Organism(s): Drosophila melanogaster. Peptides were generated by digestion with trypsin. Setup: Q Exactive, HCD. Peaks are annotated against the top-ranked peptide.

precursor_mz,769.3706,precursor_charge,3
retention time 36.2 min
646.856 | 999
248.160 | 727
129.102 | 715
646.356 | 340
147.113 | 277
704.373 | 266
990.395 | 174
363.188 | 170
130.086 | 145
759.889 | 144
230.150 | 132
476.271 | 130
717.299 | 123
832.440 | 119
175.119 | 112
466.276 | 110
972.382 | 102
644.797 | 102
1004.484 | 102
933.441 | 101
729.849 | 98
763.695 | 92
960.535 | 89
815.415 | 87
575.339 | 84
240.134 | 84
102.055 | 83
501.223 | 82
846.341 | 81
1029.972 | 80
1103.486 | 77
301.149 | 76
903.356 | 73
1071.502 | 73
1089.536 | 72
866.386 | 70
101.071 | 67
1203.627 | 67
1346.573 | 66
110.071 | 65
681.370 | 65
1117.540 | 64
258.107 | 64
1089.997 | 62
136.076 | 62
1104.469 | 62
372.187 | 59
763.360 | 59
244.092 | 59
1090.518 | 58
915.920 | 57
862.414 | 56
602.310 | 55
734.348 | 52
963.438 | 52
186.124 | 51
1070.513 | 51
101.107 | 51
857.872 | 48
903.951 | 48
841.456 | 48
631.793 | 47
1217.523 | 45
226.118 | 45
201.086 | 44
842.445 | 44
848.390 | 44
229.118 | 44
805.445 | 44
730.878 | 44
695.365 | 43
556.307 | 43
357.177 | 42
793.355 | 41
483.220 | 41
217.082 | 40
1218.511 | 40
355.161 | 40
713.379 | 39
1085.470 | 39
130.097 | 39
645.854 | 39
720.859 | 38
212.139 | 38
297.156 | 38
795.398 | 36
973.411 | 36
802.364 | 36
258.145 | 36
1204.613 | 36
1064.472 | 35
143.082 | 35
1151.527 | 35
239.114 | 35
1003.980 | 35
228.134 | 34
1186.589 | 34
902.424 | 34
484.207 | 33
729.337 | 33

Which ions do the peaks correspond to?
y2 (248.160) | y1-H2O (129.102) | y1 (147.113) | y6 (704.373) | b10 (990.395) | y3 (363.188) | y1-NH3 (130.086) | y2-H2O (230.150) | y4 (476.271) | b7 (717.299) | y7 (832.440) | b10-H2O (972.382) | precursor-NH3^3+ (763.695) | y8 (960.535) | y7-NH3 (815.415) | y5 (575.339) | internal EK-H2O (240.134) | Imm-E (102.055) | b5 (501.223) | b8 (846.341) | b19^2+ (1029.972) | b11 (1103.486) | b3 (301.149) | b9 (903.356) | b20-H2O^2+ (1071.502) | b16^2+ (866.386) | Imm-Q (101.071) | y10 (1203.627) | b13 (1346.573) | internal QE (258.107) | b4 (372.187) | precursor-H2O^3+ (763.360) | internal NE (244.092) | b17^2+ (915.920) | y10^2+ (602.310) | b2 (186.124) | a1 (101.107) | b16-NH3^2+ (857.872) | b12 (1217.523) | internal AE (201.086) | internal EV (229.118) | y13^2+ (730.878) | internal LNE (357.177) | b15-NH3^2+ (793.355) | b5-H2O (483.220) | internal TD (217.082) | b4-NH3 (355.161) | b11-H2O (1085.470) | y14^2+ (795.398) | internal EK (258.145) | internal LN (228.134) | y10-NH3 (1186.589) | b5-NH3 (484.207)

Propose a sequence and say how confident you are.
KGDAETDEGSLNEKQEVLDTK (confident, 99%)

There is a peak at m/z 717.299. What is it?
m/z: 717.299 | Ion: b7 | Description: the first 7 residues (KGDAETD), charge 1+

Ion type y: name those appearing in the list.
y1, y2, y3, y4, y5, y6, y7, y8, y10, y13 and y14.

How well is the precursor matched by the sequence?
Against the calculated m/z of 769.3713, the error is -0.9 ppm.